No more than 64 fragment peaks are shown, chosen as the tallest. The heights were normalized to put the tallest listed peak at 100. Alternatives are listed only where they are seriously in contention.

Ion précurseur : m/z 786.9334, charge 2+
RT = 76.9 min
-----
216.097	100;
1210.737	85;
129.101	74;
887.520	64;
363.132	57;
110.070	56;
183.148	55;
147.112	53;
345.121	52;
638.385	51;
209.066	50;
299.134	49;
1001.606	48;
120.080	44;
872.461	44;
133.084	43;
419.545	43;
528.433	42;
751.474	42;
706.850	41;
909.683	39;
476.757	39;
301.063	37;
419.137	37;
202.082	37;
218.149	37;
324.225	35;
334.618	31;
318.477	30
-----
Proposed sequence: NTM[Oxidation]PILSNILLEAK (90%)
PTMs: oxidation on M3
Elemental formula: C69H121N17O22S
Calculated mass: 1571.8593 Da
Protein match: Beta sliding clamp (dnaN, A0A0K2G663)
Position in protein: 25-38
Order not fixed by the main ion series: N1-T2, P4-L6, S7-E12
Assignments: 147.112: y1, 218.149: y2, 887.520: y8, 1210.737: y11, 216.097: b2, 363.132: b3, 129.101: y1-H2O, 299.134: b3-CH4SO, 345.121: b3-H2O, 324.225: int. PIL, 638.385: int. PILSNI

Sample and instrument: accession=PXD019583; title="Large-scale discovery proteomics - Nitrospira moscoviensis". This sample is of Nitrospira moscoviensis origin. Sample details: run type: fraction series; strain: M-1; genome: NZ_CP011801.1; material: cells; medium: NOB mineral salts medium with nitrite; setting: membrane bioreactor, steady state; extract: soluble protein fraction, high pH reversed-phase fractionated; fraction: high pH fraction 7. Cleaved with trypsin. Data were collected on Q Exactive.